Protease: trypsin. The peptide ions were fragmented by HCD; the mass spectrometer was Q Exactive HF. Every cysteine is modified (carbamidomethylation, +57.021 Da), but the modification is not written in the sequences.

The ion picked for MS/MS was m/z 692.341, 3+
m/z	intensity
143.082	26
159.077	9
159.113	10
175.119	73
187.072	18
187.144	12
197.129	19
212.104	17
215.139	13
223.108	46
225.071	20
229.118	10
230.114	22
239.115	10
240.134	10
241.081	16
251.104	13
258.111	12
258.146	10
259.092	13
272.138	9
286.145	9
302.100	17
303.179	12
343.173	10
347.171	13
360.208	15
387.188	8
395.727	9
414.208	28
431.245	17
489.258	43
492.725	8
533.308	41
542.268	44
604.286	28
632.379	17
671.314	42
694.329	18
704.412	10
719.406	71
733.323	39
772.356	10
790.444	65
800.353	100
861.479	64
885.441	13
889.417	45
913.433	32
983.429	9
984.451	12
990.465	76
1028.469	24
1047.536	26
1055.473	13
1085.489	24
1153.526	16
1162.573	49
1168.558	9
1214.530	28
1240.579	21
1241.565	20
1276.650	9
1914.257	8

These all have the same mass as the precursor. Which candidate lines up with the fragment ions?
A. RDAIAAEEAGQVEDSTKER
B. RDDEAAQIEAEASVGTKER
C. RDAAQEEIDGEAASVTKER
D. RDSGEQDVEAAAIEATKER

Option C: RDAAQEEIDGEAASVTKER. Matched b and y ions per candidate: 4 for A, 5 for B, 21 for C and 3 for D.

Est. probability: 99%
Peak labels: 143.082 = internal AA; 159.077 = internal AS; 175.119 = y1; 187.072 = internal DA; 212.104 = internal AAS-H2O; 229.118 = internal ID; 230.114 = internal AAS; 240.134 = internal KE-H2O; 241.081 = internal EE-H2O; 258.111 = internal QE; 258.146 = internal KE; 259.092 = internal EE; 272.138 = b2; 302.100 = internal DGE; 343.173 = b3; 360.208 = y6^2; 395.727 = y7^2; 414.208 = b4; 431.245 = y8^2; 533.308 = y4; 542.268 = b5; 632.379 = y5; 671.314 = b6; 719.406 = y6; 772.356 = a7; 790.444 = y7; 800.353 = b7; 861.479 = y8; 885.441 = a8; 913.433 = b8; 1028.469 = b9; 1047.536 = y10; 1085.489 = b10; 1162.573 = y11; 1214.530 = b11